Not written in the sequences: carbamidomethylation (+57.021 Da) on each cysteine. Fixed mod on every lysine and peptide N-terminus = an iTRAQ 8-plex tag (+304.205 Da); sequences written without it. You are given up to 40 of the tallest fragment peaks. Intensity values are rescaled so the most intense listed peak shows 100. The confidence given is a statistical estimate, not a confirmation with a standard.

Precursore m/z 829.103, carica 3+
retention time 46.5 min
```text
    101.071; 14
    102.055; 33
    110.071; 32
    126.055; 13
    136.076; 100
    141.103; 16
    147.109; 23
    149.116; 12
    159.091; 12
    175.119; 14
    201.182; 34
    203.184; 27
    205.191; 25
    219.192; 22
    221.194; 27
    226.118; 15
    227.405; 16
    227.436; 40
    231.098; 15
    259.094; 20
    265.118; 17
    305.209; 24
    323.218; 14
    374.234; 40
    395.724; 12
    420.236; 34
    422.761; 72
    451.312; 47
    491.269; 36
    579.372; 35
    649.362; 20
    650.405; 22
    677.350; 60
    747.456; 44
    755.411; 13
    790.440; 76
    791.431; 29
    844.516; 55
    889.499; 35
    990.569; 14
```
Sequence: DAWLVTEEEYTPPAGAK
Confidence in the match: 0.99
Modifications: only the fixed ones
Chemical formula: C99[13C]14H173N25[15N]2O35
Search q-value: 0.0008
Observed mass: 2484.287 Da
Order taken from the database: E7-T11, G15-A16
Ions assigned: 136.076 = Y immonium | 790.440 = b4 | 422.761 = y6 2+ | 677.350 = b3 | 844.516 = y6 | 451.312 = y1 | 747.456 = y5 | 374.234 = y5 2+ | 491.269 = b2 | 889.499 = b5 | 579.372 = y3 | 420.236 = b1 | 102.055 = E immonium | 305.209 = cleaved tag | 650.405 = y4 | 649.362 = a3 | 265.118 = int. YT | 231.098 = int. TE | 226.118 = int. PAG | 990.569 = b6 | 159.091 = W immonium

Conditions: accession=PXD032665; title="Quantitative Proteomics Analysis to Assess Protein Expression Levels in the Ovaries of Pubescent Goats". The sample under study is from Capra hircus. Experimental condition: strain: Anhui white goat; material: ovary; itraq mix: prepubertal and pubertal ovaries. The proteins underwent trypsin digestion. Note that the instrument was Q Exactive HF.